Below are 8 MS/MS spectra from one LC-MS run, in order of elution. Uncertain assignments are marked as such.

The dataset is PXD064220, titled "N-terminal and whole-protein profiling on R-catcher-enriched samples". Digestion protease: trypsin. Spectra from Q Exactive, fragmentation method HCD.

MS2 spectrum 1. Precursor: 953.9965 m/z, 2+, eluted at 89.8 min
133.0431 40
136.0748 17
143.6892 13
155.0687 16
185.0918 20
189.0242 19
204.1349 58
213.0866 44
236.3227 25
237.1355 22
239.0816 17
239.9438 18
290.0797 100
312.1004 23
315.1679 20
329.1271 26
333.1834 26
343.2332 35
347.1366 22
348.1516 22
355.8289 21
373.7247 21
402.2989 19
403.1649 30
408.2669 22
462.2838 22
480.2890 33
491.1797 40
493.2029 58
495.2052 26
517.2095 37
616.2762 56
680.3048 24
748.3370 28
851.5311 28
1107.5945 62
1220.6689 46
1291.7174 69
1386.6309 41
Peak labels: 343.23 [y3], 480.29 [y4], 1107.59 [y10], 1220.67 [y11], 1291.72 [y12], 290.08 [b2], 403.16 [b3], 517.21 [b4], 616.28 [b5], 462.28 [y4-H2O]
Call: [Formyl]-NM[Oxidation]INVALNNGTLQHPVK
Match confidence: 0.90
Also possible: none in contention
Molecular formula: C81H135N25O26S; Neutral mass: 1905.978 Da; Order not fixed by the main ion series: N1-M2, N8-Q13, P15-K17

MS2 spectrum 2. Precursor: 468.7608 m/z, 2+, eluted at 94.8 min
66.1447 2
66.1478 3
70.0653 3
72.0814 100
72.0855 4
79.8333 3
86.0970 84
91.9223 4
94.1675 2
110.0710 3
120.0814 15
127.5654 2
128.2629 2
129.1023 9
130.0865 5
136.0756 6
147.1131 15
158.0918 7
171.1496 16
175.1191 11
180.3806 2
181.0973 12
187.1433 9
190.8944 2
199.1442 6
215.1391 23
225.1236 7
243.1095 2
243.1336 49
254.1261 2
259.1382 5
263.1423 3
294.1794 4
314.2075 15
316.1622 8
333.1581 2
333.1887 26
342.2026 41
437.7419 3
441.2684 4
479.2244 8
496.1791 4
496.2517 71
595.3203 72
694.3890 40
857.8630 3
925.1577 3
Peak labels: 175.12 [y1], 333.19 [y3], 496.25 [y4], 595.32 [y5], 694.39 [y6], 243.13 [b2], 342.20 [b3], 441.27 [b4], 158.09 [y1-NH3], 259.14 [y2-NH3], 316.16 [y3-NH3], 479.22 [y4-NH3], 225.12 [b2-H2O], 215.14 [a2], 314.21 [a3], 171.15 [int VV-CO], 199.14 [int VV], 72.08 [immonium V], 86.10 [immonium L/I], 136.08 [immonium Y]
Call: [Formyl]-TIVVYGTR
Match confidence: 0.90
Also possible: none in contention
Molecular formula: C42H69N11O13; Neutral mass: 935.507 Da; Order not fixed by the main ion series: T1-I2, G6-T7

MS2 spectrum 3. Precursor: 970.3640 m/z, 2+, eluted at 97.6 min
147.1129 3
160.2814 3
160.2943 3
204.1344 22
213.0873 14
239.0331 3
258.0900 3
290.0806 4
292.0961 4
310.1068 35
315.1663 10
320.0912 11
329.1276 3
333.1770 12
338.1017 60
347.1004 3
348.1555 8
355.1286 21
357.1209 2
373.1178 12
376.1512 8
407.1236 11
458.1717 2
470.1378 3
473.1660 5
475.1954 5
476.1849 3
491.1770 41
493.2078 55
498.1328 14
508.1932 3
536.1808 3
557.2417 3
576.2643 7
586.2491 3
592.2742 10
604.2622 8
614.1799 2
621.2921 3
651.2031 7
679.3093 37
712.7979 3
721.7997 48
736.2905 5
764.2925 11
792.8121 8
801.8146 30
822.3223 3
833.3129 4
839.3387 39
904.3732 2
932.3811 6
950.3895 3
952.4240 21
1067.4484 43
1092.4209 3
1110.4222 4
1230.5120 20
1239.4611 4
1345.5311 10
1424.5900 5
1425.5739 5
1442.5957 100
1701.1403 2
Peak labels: 147.11 [y1], 204.13 [y2], 333.18 [y3], 493.21 [y4], 592.27 [y5], 679.31 [y6], 839.34 [y7], 952.42 [y8], 1067.45 [y9], 1230.51 [y10], 1345.53 [y11], 1442.60 [y12], 721.80 [y12 2+], 801.81 [y13 2+], 239.03 [b2], 338.10 [b3], 498.13 [b4], 315.17 [y3-H2O], 475.20 [y4-H2O], 476.18 [y4-NH3], 1424.59 [y12-H2O], 1425.57 [y12-NH3], 712.80 [y12-H2O 2+], 792.81 [y13-H2O 2+], 320.09 [b3-H2O], 310.11 [a3], 470.14 [a4], 213.09 [int PD], 258.09 [int C[Carbamidomethyl]P], 290.08 [int C[Carbamidomethyl]E], 347.10 [int C[Carbamidomethyl]EG], 373.12 [int C[Carbamidomethyl]PD], 376.15 [int PDY], 491.18 [int PDYD], 536.18 [int C[Carbamidomethyl]PDY], 604.26 [int PDYDL], 764.29 [int PDYDLC[Carbamidomethyl]]
Call: C[Trioxidation]SVC[Carbamidomethyl]PDYDLC[Carbamidomethyl]SVC[Carbamidomethyl]EGK
Match confidence: 0.85
Also possible: none in contention
Molecular formula: C75H118N20O32S4; Neutral mass: 1938.713 Da; Order not fixed by the main ion series: C1-S2

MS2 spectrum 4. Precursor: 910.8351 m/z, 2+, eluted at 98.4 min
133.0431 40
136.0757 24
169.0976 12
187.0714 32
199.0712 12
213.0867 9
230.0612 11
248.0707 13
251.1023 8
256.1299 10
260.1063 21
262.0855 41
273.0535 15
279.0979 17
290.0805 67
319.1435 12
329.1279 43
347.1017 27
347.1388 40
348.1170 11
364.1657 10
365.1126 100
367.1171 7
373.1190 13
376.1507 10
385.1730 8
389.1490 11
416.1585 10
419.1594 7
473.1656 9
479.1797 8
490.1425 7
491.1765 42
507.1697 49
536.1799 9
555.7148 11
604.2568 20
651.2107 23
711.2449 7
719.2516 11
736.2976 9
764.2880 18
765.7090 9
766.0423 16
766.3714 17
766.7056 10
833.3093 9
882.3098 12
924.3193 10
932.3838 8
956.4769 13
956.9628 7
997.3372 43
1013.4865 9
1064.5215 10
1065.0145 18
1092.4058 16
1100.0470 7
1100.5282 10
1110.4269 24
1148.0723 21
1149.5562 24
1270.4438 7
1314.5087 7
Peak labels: 365.11 [y3], 711.24 [y6], 1314.51 [y11], 248.07 [b2], 347.14 [b3], 507.17 [b4], 719.25 [b6], 882.31 [b7], 997.34 [b8], 1110.43 [b9], 1270.44 [b10], 187.07 [y2-H2O], 347.10 [y3-H2O], 230.06 [b2-H2O], 329.13 [b3-H2O], 1092.41 [b9-H2O], 133.04 [a1], 319.14 [a3], 213.09 [int PD], 251.10 [int DY-CO], 260.11 [int VC[Carbamidomethyl]], 262.09 [int C[Carbamidomethyl]E-CO], 279.10 [int DY], 290.08 [int C[Carbamidomethyl]E], 373.12 [int C[Carbamidomethyl]PD], 376.15 [int PDY], 389.15 [int DLC[Carbamidomethyl]], 491.18 [int PDYD], 536.18 [int C[Carbamidomethyl]PDY], 764.29 [int PDYDLC[Carbamidomethyl]], 136.08 [immonium Y]
Call: C[Carbamidomethyl]SVC[Carbamidomethyl]PDYDLC[Carbamidomethyl]SVC[Carbamidomethyl]EG
Match confidence: 0.99
Also possible: none in contention
Molecular formula: C71H109N19O29S4; Neutral mass: 1819.656 Da; Order not fixed by the main ion series: C1-S2, P5-D6, S11-V12, C13-G15

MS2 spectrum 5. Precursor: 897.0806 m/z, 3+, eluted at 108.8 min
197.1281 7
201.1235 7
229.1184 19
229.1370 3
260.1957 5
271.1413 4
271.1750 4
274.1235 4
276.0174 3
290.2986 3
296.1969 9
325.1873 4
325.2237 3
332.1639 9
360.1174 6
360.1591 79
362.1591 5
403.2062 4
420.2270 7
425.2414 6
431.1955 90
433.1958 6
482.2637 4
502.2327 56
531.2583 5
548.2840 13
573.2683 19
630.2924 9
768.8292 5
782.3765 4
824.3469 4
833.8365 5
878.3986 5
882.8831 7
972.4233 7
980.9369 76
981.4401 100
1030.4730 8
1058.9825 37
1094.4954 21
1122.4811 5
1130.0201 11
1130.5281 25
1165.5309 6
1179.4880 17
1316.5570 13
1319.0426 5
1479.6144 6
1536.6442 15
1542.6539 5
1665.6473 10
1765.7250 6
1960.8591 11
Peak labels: 260.20 [y2], 420.23 [y3], 548.28 [y4], 332.16 [y5 2+], 878.40 [y7], 1122.48 [y9], 1179.49 [y10], 1316.56 [y11], 1479.61 [y12], 1536.64 [y13], 768.83 [y13 2+], 882.88 [y15 2+], 1960.86 [y17], 980.94 [y17 2+], 1030.47 [y18 2+], 1058.98 [y19 2+], 1094.50 [y20 2+], 1130.02 [y21 2+], 1165.53 [y22 2+], 229.12 [b2], 360.16 [b3], 431.20 [b4], 502.23 [b5], 573.27 [b6], 630.29 [b7], 403.21 [y3-NH3], 531.26 [y4-NH3], 824.35 [y14-H2O 2+], 972.42 [y17-NH3 2+], 201.12 [a2], 197.13 [int VP], 271.14 [int AAAG], 274.12 [int C[Carbamidomethyl]L], 296.20 [int VPV], 325.19 [int AGVP], 425.24 [int PVVE], 482.26 [int PVVEG], 981.44 [y17 2+ iso1], 1130.53 [y21 2+ iso1]
Call: [Formyl]-SIMAAAGVPVVEGYHGEDQSDQC[Carbamidomethyl]LK
Match confidence: 0.90
Also possible: none in contention
Molecular formula: C113H177N31O41S2; Neutral mass: 2688.220 Da; Order not fixed by the main ion series: S1-I2, P9-V10, V11-E12, E17-D18, Q19-S20, L24-K25

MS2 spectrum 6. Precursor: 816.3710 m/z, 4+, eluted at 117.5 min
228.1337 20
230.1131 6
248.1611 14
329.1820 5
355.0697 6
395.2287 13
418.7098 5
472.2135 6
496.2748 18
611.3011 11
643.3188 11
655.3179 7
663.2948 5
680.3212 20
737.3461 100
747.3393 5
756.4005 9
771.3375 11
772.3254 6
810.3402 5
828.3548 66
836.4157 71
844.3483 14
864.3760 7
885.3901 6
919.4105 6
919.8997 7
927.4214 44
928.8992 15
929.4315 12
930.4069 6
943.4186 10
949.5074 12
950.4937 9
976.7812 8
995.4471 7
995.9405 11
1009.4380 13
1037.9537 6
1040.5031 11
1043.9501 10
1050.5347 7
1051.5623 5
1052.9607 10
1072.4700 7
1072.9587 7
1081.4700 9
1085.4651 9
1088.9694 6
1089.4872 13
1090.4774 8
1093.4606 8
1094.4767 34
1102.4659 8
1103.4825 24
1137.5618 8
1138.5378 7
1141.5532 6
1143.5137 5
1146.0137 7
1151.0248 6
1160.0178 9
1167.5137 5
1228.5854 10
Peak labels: no assignments
Call: no reliable match
Neutral mass: 3261.455 Da

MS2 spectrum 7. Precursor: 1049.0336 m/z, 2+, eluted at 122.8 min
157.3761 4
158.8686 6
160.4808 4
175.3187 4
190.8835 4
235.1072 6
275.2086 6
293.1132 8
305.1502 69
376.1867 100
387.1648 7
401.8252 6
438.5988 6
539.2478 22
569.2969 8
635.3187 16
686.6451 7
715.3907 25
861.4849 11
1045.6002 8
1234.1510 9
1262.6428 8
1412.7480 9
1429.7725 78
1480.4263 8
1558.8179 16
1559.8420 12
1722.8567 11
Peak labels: 275.21 [y2], 635.32 [y5], 861.48 [y7], 1045.60 [y9], 1429.77 [y13], 715.39 [y13 2+], 1558.82 [y14], 305.15 [b2], 376.19 [b3], 539.25 [b4], 1412.75 [y13-NH3], 235.11 [int YA], 293.11 [int YE], 569.30 [int PADTAL]
Call: [Formyl]-LYAYEPADTALLLDNMKK
Match confidence: 0.40
Also possible: none in contention
Neutral mass: 2096.053 Da

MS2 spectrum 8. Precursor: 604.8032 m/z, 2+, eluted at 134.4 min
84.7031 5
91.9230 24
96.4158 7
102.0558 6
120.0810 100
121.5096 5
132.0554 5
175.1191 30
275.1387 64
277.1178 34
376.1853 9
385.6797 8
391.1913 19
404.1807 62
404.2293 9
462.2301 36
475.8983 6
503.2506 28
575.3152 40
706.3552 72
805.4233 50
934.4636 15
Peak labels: 175.12 [y1], 391.19 [y3], 462.23 [y4], 575.32 [y5], 706.36 [y6], 805.42 [y7], 934.46 [y8], 275.14 [b2], 404.18 [b3], 503.25 [b4], 376.19 [a3], 277.12 [int FE], 102.06 [immonium E], 120.08 [immonium F]
Call: [Formyl]-VFEVMLATDR
Match confidence: 0.90
Also possible: none in contention
Molecular formula: C53H85N13O17S; Neutral mass: 1207.592 Da; Order not fixed by the main ion series: V1-F2, T8-D9